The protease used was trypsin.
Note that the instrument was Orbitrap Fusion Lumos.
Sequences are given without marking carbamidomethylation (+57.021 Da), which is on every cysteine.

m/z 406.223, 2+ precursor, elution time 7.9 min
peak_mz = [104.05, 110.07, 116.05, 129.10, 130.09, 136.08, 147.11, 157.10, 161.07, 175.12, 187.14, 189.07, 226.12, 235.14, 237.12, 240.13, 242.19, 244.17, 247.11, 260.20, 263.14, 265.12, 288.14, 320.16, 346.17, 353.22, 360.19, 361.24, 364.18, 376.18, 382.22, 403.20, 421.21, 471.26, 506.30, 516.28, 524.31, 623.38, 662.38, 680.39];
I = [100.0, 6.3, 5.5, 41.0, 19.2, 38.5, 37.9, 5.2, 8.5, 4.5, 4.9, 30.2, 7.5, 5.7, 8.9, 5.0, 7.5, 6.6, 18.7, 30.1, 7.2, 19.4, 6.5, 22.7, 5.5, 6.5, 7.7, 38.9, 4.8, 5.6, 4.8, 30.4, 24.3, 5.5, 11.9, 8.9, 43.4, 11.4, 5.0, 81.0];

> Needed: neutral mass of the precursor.
810.431 Da = 2 × (m/z − 1.00728).

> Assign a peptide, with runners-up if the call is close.
#1 MGVYTLK	0.99

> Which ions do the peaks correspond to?
104.05 -> imm M | 129.10 -> y1-H2O+ | 130.09 -> y1-NH3+ | 136.08 -> imm Y | 147.11 -> y1+ | 157.10 -> internal-GV | 161.07 -> a2+ | 189.07 -> b2+ | 237.12 -> internal-YT-CO | 242.19 -> y2-H2O+ | 247.11 -> internal-YT-H2O | 260.20 -> y2+ | 265.12 -> internal-YT | 288.14 -> b3+ | 320.16 -> internal-GVY | 346.17 -> internal-VYT-H2O | 361.24 -> y3+ | 364.18 -> internal-VYT | 421.21 -> internal-GVYT | 506.30 -> y4-H2O+ | 524.31 -> y4+ | 623.38 -> y5+ | 662.38 -> y6-H2O+ | 680.39 -> y6+

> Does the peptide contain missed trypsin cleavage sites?
There are none.

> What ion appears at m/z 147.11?
At m/z 147.11: y1+, corresponding to the last residue (K), charge 1+.